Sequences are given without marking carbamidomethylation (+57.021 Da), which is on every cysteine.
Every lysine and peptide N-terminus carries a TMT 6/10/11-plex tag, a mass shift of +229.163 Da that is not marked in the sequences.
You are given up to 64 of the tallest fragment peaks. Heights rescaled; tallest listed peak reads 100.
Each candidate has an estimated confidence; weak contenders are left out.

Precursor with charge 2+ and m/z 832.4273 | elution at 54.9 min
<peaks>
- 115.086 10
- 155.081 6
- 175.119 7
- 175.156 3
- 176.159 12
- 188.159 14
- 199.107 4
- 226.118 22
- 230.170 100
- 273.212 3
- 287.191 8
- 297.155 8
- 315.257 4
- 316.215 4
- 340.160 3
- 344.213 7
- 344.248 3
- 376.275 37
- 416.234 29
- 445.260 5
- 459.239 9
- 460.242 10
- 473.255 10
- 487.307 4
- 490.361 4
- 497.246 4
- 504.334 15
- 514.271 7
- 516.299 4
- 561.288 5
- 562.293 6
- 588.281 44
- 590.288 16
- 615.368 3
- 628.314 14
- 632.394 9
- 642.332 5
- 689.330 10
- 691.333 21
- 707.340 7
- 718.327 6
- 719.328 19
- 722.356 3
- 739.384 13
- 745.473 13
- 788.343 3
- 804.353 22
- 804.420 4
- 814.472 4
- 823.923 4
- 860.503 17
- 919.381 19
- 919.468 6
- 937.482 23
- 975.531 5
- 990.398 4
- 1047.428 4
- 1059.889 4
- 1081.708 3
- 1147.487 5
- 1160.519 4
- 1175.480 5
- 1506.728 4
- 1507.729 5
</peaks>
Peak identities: {"y1 +K": 376.28, "y2 +Q": 504.33, "y3 +Q": 632.39, "y4 +L": 745.47, "y5 +D": 860.50, "y6 +N[Deamidated]": 975.53, "b1 +G": 287.19, "b2 +G": 344.21, "b3 +E": 473.26, "b4 +D": 588.28, "b5 +T": 689.33, "b6 +N[Deamidated]": 804.35, "b7 +D": 919.38, "b9 +LQ": 1160.52, "y2-17": 487.31, "y3-17": 615.37, "a2": 316.22, "a3": 445.26, "prec-17(2+)": 823.92, "whole tag": 230.17}
Best hit: GGEDTN[Deamidated]DLQQK
Confidence: 99%
Lower-ranked matches: nothing close
Modified residues: deamidation on N6
Elemental formula: C63[13C]8H116N16[15N]2O27
Calculated mass: 1662.8466 Da
Precursor error: -4.0 ppm
Cleavages seen: 10 of 10
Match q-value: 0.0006
Protein match: Protein Wiz (WIZ, O95785)
Protein positions: 1550-1560
Species: Homo sapiens
Neutral mass: 1662.840 Da

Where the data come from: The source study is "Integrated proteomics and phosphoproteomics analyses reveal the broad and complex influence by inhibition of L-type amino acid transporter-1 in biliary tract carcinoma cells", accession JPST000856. Sample: Homo sapiens. Conditions of this sample: strain: KKU-213; material: biliary tract cancer cells; extract: whole proteome. Digestion of the proteins employed trypsin. The instrument used was Q Exactive.